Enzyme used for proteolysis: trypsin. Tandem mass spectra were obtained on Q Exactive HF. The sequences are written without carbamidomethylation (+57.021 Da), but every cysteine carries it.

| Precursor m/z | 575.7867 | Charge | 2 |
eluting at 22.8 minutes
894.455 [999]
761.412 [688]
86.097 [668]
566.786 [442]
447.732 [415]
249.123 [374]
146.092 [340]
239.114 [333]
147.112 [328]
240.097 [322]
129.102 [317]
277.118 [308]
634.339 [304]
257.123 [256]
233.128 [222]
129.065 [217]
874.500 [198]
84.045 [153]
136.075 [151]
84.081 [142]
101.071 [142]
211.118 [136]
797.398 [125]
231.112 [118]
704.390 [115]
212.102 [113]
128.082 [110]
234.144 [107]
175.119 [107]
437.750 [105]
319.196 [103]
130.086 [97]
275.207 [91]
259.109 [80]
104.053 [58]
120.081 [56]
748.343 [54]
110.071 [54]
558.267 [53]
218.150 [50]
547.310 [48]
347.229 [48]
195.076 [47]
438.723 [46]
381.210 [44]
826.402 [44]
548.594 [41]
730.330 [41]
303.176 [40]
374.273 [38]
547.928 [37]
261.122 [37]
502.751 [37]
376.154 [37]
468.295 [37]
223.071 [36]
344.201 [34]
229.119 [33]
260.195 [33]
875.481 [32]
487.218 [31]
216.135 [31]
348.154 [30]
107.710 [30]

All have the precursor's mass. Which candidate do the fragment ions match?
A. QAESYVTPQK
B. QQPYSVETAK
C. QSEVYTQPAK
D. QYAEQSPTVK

The answer is B. The b and y ion matches total 1 for A, 9 for B, 2 for C and 2 for D.

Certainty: 90%
Identified fragments:
| m/z | ion |
|---|---|
| 147.112 | y1+ |
| 218.150 | y2+ |
| 319.196 | y3+ |
| 547.310 | y5+ |
| 634.339 | y6+ |
| 797.398 | y7+ |
| 894.455 | y8+ |
| 447.732 | y8++ |
| 257.123 | b2+ |
| 129.102 | y1-H2O+ |
| 130.086 | y1-NH3+ |
| 438.723 | y8-H2O++ |
| 502.751 | y9-H2O++ |
| 239.114 | b2-H2O+ |
| 240.097 | b2-NH3+ |
| 101.071 | a1+ |
| 566.786 | prec-H2O++ |
| 229.119 | int VE |
| 233.128 | int PY-CO |
| 261.122 | int PY |
| 348.154 | int PYS |
| 84.045 | imm. E-H2O |
| 84.081 | imm. K-NH3 |
| 136.075 | imm. Y |
Probably mixed in: EFIGGGTDVKK (2+, m/z 575.81): y2+ 275.207, b2+ 277.118, y3+ 374.273, y7+ 704.390, y8+ 761.412, y9+ 874.500